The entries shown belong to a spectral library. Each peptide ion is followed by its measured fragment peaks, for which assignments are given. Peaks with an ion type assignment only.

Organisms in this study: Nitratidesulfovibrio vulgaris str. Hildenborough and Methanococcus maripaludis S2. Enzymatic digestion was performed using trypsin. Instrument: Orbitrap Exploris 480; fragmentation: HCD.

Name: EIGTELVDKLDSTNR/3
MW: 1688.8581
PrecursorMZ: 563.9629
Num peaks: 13
175.119 34 y1
215.140 100 a2
474.741 30 y8^2+
477.242 48 y4
524.276 41 y9^2+
580.817 60 y10^2+
592.267 54 y5
645.339 36 y11^2+
705.354 50 y6
724.375 86 y13^2+
833.442 21 y7
948.480 49 y8
1047.534 21 y9
Certainty: 99%

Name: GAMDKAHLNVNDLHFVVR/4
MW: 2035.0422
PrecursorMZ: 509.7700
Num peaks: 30
101.071 56 a2
104.053 44 M immonium
110.072 52 H immonium
129.066 23 b2
175.119 15 y1
251.151 16 internal HL
329.196 53 y5^2+
356.166 9 b7^2+
373.256 25 y3
385.738 42 y6^2+
469.730 12 b9^2+
477.755 13 y16^4+
488.270 8 y12^3+
495.513 12 y17^4+
495.761 10 y17^4+ isotope
500.273 17 y8^2+
520.325 100 y4
549.808 13 y9^2+
554.648 14 y14^3+
592.990 53 y15^3+
606.828 21 y10^2+
633.799 31 b12^2+
636.670 55 y16^3+
657.384 37 y5
663.372 17 y11^2+
711.324 16 b7
731.900 18 y12^2+
767.419 10 y13^2+
885.501 8 y7
999.543 19 y8
Certainty: 99%

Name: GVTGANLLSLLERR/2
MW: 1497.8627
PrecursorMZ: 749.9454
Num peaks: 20
129.103 66 a2
157.098 27 b2
175.120 76 y1
331.222 74 y2
557.339 18 y9^2+
613.335 20 b7
621.371 22 y11^2+
671.897 57 y12^2+
740.936 98 p-H2O^2+
741.432 100 p-NH3^2+
756.441 70 y6-NH3
773.466 22 y6
869.525 66 y7-NH3
886.559 26 y7
982.616 26 y8-NH3
1096.658 29 y9-NH3
1113.678 20 y9
1224.710 22 y11-NH3
1325.763 30 y12-NH3
1342.779 37 y12
Certainty: 99%

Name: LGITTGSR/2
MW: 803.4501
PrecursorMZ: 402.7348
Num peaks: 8
143.118 31 a2
158.093 13 y1-NH3
171.114 22 b2
175.120 100 y1
420.223 34 y4
521.270 97 y5
634.357 23 y6
691.377 85 y7
Certainty: 99%

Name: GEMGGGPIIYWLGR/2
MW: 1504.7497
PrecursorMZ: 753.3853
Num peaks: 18
102.055 27 E immonium
104.053 55 M immonium
136.076 45 Y immonium
159.077 21 a2
159.093 21 W immonium
175.120 70 y1
187.072 32 b2
232.142 21 y2
345.227 27 y3
531.305 41 y4
694.369 100 y5
744.374 17 p-H2O^2+
807.455 67 y6
1017.592 64 y8
1074.624 36 y9
1131.631 49 y10
1188.661 93 y11
1319.702 22 y12
Certainty: 99%